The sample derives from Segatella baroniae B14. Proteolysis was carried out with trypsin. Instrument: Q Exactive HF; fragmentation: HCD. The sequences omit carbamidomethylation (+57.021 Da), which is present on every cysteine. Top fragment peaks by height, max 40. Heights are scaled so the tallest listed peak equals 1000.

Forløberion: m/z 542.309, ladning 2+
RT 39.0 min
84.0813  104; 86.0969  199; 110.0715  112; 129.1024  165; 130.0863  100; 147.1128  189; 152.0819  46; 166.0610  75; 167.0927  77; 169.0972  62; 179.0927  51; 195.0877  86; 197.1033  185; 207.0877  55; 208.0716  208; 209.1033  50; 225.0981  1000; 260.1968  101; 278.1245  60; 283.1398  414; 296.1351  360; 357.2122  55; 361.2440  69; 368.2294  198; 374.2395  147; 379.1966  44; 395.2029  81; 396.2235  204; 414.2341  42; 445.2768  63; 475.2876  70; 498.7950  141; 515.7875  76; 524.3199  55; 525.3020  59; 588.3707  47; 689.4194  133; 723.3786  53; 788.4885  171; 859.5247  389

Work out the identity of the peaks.
mz,ion
147.1128,y(1) +K
260.1968,y(2) +L
361.2440,y(3) +T
475.2876,y(4) +N
588.3707,y(5) +L
689.4194,y(6) +T
788.4885,y(7) +V
859.5247,y(8) +A
498.7950,y(9)²⁺ +H
225.0981,b(2) +SH
296.1351,b(3) +A
395.2029,b(4) +V
723.3786,b(7) +TLN
129.1024,y(1)-H2O
130.0863,y(1)-NH3
207.0877,b(2)-H2O
278.1245,b(3)-H2O
197.1033,a(2)
209.1033,int. HA
84.0813,K-NH3 immonium
86.0969,L/I immonium
110.0715,H immonium

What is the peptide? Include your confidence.
SHAVTLNTLK - 99%